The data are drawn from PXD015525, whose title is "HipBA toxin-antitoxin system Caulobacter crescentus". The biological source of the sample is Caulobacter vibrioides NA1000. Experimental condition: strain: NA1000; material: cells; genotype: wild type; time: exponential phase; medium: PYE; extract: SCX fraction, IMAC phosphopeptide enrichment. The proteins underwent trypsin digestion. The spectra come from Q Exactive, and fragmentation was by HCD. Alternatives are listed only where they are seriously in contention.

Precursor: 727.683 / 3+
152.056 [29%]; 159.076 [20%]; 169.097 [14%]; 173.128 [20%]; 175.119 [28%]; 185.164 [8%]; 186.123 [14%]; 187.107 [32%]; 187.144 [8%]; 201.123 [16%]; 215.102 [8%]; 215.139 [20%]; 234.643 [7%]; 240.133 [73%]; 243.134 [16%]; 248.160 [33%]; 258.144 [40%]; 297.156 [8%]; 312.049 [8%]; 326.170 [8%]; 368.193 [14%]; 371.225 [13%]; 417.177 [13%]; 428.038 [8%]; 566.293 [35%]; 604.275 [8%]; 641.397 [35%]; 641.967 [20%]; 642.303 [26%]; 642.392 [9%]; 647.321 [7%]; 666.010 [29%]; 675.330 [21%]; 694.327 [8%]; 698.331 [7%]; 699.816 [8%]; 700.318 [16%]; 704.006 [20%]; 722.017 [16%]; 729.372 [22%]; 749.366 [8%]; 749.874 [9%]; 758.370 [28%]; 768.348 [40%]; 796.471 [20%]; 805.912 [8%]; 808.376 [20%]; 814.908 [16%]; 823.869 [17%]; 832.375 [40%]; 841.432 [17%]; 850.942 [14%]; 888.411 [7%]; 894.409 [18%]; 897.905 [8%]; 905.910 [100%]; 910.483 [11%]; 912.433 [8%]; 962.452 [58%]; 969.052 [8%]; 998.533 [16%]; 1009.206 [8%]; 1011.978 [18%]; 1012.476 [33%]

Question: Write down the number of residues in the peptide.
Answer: It has 18 residues.

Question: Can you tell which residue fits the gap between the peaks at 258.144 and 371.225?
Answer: Gap 113.081: leucine or isoleucine (L/I), residue mass 113.084.

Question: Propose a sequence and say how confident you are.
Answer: ASVLFQHRDDW(+31.99)IDNGFTK
Assignment confidence: fairly high, 90%

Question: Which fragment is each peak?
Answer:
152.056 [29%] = ?; 159.076 [20%] = b2; 169.097 [14%] = internal SV-H2O; 173.128 [20%] = ?; 175.119 [28%] = ?; 185.164 [8%] = ?; 186.123 [14%] = ?; 187.107 [32%] = internal SV; 187.144 [8%] = ?; 201.123 [16%] = ?; 215.102 [8%] = ?; 215.139 [20%] = ?; 234.643 [7%] = ?; 240.133 [73%] = b3-H2O; 243.134 [16%] = ?; 248.160 [33%] = y2; 258.144 [40%] = b3; 297.156 [8%] = ?; 312.049 [8%] = ?; 326.170 [8%] = ?; 368.193 [14%] = ?; 371.225 [13%] = b4; 417.177 [13%] = ?; 428.038 [8%] = ?; 566.293 [35%] = y5; 604.275 [8%] = ?; 641.397 [35%] = ?; 641.967 [20%] = y15 3+; 642.303 [26%] = y15 3+ M+1; 642.392 [9%] = ?; 647.321 [7%] = ?; 666.010 [29%] = ?; 675.330 [21%] = ?; 694.327 [8%] = b11 2+; 698.331 [7%] = ?; 699.816 [8%] = y11 2+; 700.318 [16%] = ?; 704.006 [20%] = y17 3+; 722.017 [16%] = ?; 729.372 [22%] = ?; 749.366 [8%] = ?; 749.874 [9%] = ?; 758.370 [28%] = ?; 768.348 [40%] = y12 2+; 796.471 [20%] = ?; 805.912 [8%] = ?; 808.376 [20%] = b13 2+; 814.908 [16%] = ?; 823.869 [17%] = y13-NH3 2+; 832.375 [40%] = y13 2+; 841.432 [17%] = ?; 850.942 [14%] = ?; 888.411 [7%] = ?; 894.409 [18%] = ?; 897.905 [8%] = ?; 905.910 [100%] = y14 2+; 910.483 [11%] = ?; 912.433 [8%] = ?; 962.452 [58%] = y15 2+; 969.052 [8%] = ?; 998.533 [16%] = ?; 1009.206 [8%] = ?; 1011.978 [18%] = y16 2+; 1012.476 [33%] = y8